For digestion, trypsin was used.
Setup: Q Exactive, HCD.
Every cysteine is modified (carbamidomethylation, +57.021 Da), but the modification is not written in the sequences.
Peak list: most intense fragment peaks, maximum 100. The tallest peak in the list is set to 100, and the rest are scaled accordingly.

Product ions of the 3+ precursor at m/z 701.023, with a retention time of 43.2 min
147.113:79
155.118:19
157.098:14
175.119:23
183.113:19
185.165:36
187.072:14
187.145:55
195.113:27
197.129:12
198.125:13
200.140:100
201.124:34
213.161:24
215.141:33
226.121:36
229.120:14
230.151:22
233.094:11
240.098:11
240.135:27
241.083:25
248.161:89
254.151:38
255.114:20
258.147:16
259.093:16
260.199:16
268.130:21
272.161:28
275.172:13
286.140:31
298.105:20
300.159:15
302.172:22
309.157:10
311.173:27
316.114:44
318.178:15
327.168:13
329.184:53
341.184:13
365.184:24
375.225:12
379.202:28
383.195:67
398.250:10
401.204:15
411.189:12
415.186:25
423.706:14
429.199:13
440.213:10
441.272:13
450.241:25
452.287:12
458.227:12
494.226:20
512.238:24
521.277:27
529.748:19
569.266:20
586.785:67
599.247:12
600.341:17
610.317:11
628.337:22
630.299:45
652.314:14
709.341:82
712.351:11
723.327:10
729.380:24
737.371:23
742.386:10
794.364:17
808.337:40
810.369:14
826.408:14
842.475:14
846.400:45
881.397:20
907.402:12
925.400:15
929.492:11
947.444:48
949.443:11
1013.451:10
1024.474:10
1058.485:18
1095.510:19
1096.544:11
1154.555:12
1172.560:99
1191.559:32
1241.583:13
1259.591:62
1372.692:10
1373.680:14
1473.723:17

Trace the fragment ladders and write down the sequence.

The 3+ precursor at m/z 701.023 corresponds to a neutral mass of 2100.047 Da.

y fragments, read from the C-terminus, starting with one water and one proton (19.018):
y1 147.113: +128.095 = K
y2 248.161: +101.048 = T
y3 379.202: +131.041 = M
y4 450.241: +71.039 = A
y5 521.277: +71.036 = A
y6 652.314: +131.037 = M
y7 709.341: +57.027 = G
y8 846.400: +137.059 = H
y9 947.444: +101.044 = T
y11 1172.560: +225.116 = a gap consistent with P + Q
y12 1259.591: +87.031 = S
y14 1473.723: +214.132 = a gap consistent with L/I + T
Gap from the last y ion to MH+: 627.33 = residues not identified by this step

b ions in order from the N-terminus, measured from a proton (1.007):
b2 200.140: +199.133 = a gap consistent with A + K
b3 329.184: +129.044 = E
b4 458.227: +129.043 = E
b6 628.337: +170.110 = a gap consistent with A + V, or G + L/I
b7 729.380: +101.043 = T
b9 929.492: +200.112 = a gap consistent with L/I + S, or T + V

Joining the ladders at b 729.380 and y 1259.591: 113.09 = L/I

Reading, N- to C-terminus: [gap 199.133]EE[gap 170.110]TLS[gap 225.116]THGMAAMTK (unresolved stretches are given as masses). Mass does not tell L from I, so L stands for either.

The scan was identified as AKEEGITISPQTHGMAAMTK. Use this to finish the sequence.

AK weighs 199.132, for the gap of 199.133.
GI weighs 170.106, for the gap of 170.110.
PQ weighs 225.111, for the gap of 225.116.
The whole peptide comes to 2100.034 Da, against 2100.047 measured.

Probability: 0.99
Peak labels: b2 = 200.14 | y11 = 1172.56 | y2 = 248.16 | y7 = 709.34 | y1 = 147.11 | y11++ = 586.79 | y12 = 1259.59 | int IT-CO = 187.15 | b3 = 329.18 | y9 = 947.44 | y12++ = 630.30 | y8 = 846.40 | int EEG = 316.11 | int GIT-H2O = 254.15 | int PQ = 226.12 | int IS = 201.12 | int IT = 215.14 | int GIT = 272.16 | y3 = 379.20 | b3-H2O = 311.17 | int KE-H2O = 240.14 | y5 = 521.28 | int EE-H2O = 241.08 | y8-NH3++ = 415.19 | y4 = 450.24 | b7 = 729.38 | y14++ = 737.37 | b6 = 628.34 | int TIS = 302.17 | y2-H2O = 230.15 | int EEG-H2O = 298.11 | b2-NH3 = 183.11 | y10-NH3++ = 529.75 | y10-NH3 = 1058.49 | a6 = 600.34 | y14 = 1473.72 | int EE = 259.09 | int KE = 258.15 | int EGI = 300.16 | int EGIT = 401.20 | int EG = 187.07 | b16++ = 826.41 | y8++ = 423.71 | y6 = 652.31 | int PQT = 327.17 | y12-H2O = 1241.58 | int PQ-CO = 198.13 | int EEGI = 429.20 | b4 = 458.23 | int IT-H2O = 197.13 | y11-H2O = 1154.56 | b7-NH3 = 712.35 | b9 = 929.49 | b6-H2O = 610.32 | b4-H2O = 440.21 | int PQT-H2O = 309.16